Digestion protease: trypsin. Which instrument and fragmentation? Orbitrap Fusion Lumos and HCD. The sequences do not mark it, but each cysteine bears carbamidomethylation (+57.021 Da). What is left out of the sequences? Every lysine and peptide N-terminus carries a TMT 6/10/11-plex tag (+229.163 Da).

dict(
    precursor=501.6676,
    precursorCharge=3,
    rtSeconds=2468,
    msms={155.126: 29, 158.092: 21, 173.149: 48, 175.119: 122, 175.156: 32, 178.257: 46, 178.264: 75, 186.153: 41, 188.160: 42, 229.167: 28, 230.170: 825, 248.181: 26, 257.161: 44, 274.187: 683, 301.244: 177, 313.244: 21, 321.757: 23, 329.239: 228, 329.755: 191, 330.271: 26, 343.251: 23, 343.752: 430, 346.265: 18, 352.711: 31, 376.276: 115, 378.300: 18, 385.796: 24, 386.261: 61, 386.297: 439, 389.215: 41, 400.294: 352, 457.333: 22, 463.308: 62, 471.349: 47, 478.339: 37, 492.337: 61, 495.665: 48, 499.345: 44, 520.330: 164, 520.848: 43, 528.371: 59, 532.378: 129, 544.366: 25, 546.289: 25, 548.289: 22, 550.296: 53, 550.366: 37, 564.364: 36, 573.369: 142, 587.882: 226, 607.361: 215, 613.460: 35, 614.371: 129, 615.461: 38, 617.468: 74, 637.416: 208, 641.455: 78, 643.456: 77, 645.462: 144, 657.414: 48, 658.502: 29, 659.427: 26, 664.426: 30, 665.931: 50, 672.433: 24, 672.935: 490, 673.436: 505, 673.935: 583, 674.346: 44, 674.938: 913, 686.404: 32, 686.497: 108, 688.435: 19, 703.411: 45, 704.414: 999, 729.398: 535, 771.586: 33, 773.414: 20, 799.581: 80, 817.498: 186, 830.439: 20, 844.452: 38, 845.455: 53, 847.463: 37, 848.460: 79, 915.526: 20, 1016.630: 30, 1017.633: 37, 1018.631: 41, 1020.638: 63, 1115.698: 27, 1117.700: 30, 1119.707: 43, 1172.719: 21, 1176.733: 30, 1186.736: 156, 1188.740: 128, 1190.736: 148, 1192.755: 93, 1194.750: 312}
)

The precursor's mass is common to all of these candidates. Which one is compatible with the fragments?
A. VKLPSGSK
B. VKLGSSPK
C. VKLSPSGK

Answer: A, VKLPSGSK. A count of matched b and y ions gives 16 for A, 11 for B and 13 for C.

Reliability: 0.99
Assignments: [(230.170, "tag ion"), (301.244, "a1"), (329.239, "b1"), (343.752, "b2²⁺"), (352.711, "y5²⁺"), (376.276, "y1"), (400.294, "b3²⁺"), (463.308, "y2"), (492.337, "b5²⁺"), (495.665, "prec-H2O³⁺"), (520.330, "y3"), (520.848, "b6²⁺"), (564.364, "b7²⁺"), (587.882, "y7²⁺"), (607.361, "y4"), (658.502, "a2"), (686.404, "y5-H2O"), (686.497, "b2"), (704.414, "y5"), (771.586, "a3"), (799.581, "b3"), (817.498, "y6")]